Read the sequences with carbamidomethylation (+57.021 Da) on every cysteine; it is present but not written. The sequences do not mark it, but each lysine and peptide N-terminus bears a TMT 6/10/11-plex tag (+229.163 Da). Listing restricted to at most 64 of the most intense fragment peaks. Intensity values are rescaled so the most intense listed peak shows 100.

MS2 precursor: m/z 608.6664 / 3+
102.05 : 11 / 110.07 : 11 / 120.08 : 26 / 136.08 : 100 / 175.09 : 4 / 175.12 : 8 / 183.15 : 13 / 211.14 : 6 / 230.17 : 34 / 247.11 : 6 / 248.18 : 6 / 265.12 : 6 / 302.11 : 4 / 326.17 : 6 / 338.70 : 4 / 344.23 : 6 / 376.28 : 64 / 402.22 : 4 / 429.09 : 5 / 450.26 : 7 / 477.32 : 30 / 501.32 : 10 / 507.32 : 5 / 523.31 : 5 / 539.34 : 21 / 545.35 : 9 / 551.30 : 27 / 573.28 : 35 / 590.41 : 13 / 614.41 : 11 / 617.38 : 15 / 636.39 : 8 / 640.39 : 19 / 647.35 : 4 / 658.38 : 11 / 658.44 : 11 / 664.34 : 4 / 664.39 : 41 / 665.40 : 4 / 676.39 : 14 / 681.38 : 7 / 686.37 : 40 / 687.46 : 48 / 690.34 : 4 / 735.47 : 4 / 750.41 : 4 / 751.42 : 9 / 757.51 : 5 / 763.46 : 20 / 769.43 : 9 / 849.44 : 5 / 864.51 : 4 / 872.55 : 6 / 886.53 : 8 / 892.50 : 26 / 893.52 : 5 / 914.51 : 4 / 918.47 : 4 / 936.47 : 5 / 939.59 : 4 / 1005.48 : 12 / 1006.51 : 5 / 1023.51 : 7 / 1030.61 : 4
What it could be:
1. GYTLVEYETYK (confidence 0.99)
Modified residues: only the fixed ones; Molecular formula: C80[13C]8H132N14[15N]2O25; Backbone bonds with an ion: 9 of 10; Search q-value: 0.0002; Taxon: Rattus norvegicus; Measured neutral mass: 1822.977 Da
Matched peaks:
102.05 : 11 E immonium / 110.07 : 11 unassigned / 120.08 : 26 unassigned / 136.08 : 100 Y immonium / 175.09 : 4 unassigned / 175.12 : 8 unassigned / 183.15 : 13 unassigned / 211.14 : 6 unassigned / 230.17 : 34 intact tag / 247.11 : 6 unassigned / 248.18 : 6 unassigned / 265.12 : 6 unassigned / 302.11 : 4 unassigned / 326.17 : 6 unassigned / 338.70 : 4 unassigned / 344.23 : 6 unassigned / 376.28 : 64 y1 / 402.22 : 4 unassigned / 429.09 : 5 unassigned / 450.26 : 7 b2 / 477.32 : 30 unassigned / 501.32 : 10 unassigned / 507.32 : 5 unassigned / 523.31 : 5 a3 / 539.34 : 21 y2 / 545.35 : 9 unassigned / 551.30 : 27 b3 / 573.28 : 35 unassigned / 590.41 : 13 unassigned / 614.41 : 11 unassigned / 617.38 : 15 unassigned / 636.39 : 8 a4 / 640.39 : 19 y3 / 647.35 : 4 unassigned / 658.38 : 11 unassigned / 658.44 : 11 unassigned / 664.34 : 4 unassigned / 664.39 : 41 b4 / 665.40 : 4 unassigned / 676.39 : 14 unassigned / 681.38 : 7 unassigned / 686.37 : 40 unassigned / 687.46 : 48 unassigned / 690.34 : 4 unassigned / 735.47 : 4 unassigned / 750.41 : 4 unassigned / 751.42 : 9 y4-H2O / 757.51 : 5 unassigned / 763.46 : 20 b5 / 769.43 : 9 y4 / 849.44 : 5 unassigned / 864.51 : 4 unassigned / 872.55 : 6 unassigned / 886.53 : 8 unassigned / 892.50 : 26 b6 / 893.52 : 5 unassigned / 914.51 : 4 unassigned / 918.47 : 4 unassigned / 936.47 : 5 unassigned / 939.59 : 4 unassigned / 1005.48 : 12 unassigned / 1006.51 : 5 unassigned / 1023.51 : 7 unassigned / 1030.61 : 4 unassigned

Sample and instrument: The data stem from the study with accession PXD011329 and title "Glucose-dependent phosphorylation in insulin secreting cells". The sample was taken from Rattus norvegicus. The study asks how glucose stimulation changes protein phosphorylation and kinase activity over time in insulin-secreting rat beta-cells. INS-1E cells were exposed to high glucose (16.7 mM) or kept at low glucose (2.5 mM) for 5, 30 and 60 min. Samples were TMT10plex-multiplexed, so each run holds several conditions, and both phospho-enriched and non-enriched fractions were analysed. Sample details: strain: INS-1E; material: cell lysate; medium: Krebs-Ringer bicarbonate HEPES buffer; multiplexed conditions: high glucose 16.7 mM and low glucose 2.5 mM at 5, 30 and 60 min. The protease used was trypsin. What were the spectra measured on? LTQ Orbitrap Elite.